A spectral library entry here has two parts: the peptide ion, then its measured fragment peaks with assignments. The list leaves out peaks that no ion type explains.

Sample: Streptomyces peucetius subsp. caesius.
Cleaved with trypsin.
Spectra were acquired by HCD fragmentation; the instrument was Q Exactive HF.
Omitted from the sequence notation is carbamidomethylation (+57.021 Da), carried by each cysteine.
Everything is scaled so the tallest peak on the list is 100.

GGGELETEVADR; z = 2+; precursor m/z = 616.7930
86.097	55	imm L/I
87.055	16	a2
102.056	18	imm E
115.050	13	b2
158.092	16	y1-NH3
159.076	8	int(GE-CO)
169.061	6	int(GE-H2O)
171.112	6	int(VA)
172.072	20	b3
175.119	100	y1
187.071	47	int(GE)
215.139	7	int(EL-CO)
243.134	17	int(EL)
244.091	15	int(GGE)
273.118	19	y2-NH3
283.103	13	b4-H2O
290.145	9	y2
300.157	21	int(GEL)
301.117	21	b4
361.183	21	y3
396.186	5	b5-H2O
460.250	22	y4
589.294	21	y5
690.342	76	y6
801.377	22	y7-H2O
819.385	80	y7
932.473	50	y8
Est. probability: 0.99

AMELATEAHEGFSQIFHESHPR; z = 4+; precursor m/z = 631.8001
175.090	100	a2
175.118	25	y1
185.129	6	int(LA)
203.085	44	b2
203.103	5	int(TE-CO)
209.103	11	y5³⁺
215.140	43	int(EL-CO)
216.098	4	int(SQ)
225.123	6	int(EL-H2O)
231.098	8	int(TE)
233.095	11	int(ME-CO)
243.134	16	int(EL)
249.097	5	int(HE-H2O)
255.146	9	y2-NH3
261.090	13	int(ME)
267.109	10	int(HE)
272.172	32	y2
284.124	5	int(ATE-H2O)
302.134	7	int(ATE)
332.128	20	b3
338.146	9	int(EAH)
374.177	4	int(MEL)
381.685	23	y6²⁺
409.231	9	y3
439.191	5	int(TEAH)
455.219	8	y7²⁺
496.262	39	y4
511.760	5	y8²⁺
569.940	8	y14³⁺
570.272	11	y14³⁺ iso1
593.617	7	y15³⁺
625.307	43	y5
670.311	15	y17³⁺
693.987	6	y18³⁺
721.351	17	y12²⁺
731.684	5	y19³⁺
732.018	8	y19³⁺ iso1
762.364	55	y6
774.709	5	y20³⁺
785.874	16	y13²⁺
854.404	27	y14²⁺
881.403	6	y15-NH3²⁺
889.922	15	y15²⁺
890.423	19	y15²⁺ iso1
909.436	41	y7
954.458	5	y16²⁺
1005.484	8	y8-NH3
1005.967	5	b18-H2O²⁺
1022.515	14	y8
1040.481	8	y18²⁺
1040.986	12	y18²⁺ iso1
1237.614	8	y10
1441.679	5	y12
1442.681	6	y12 iso1
Est. probability: 0.99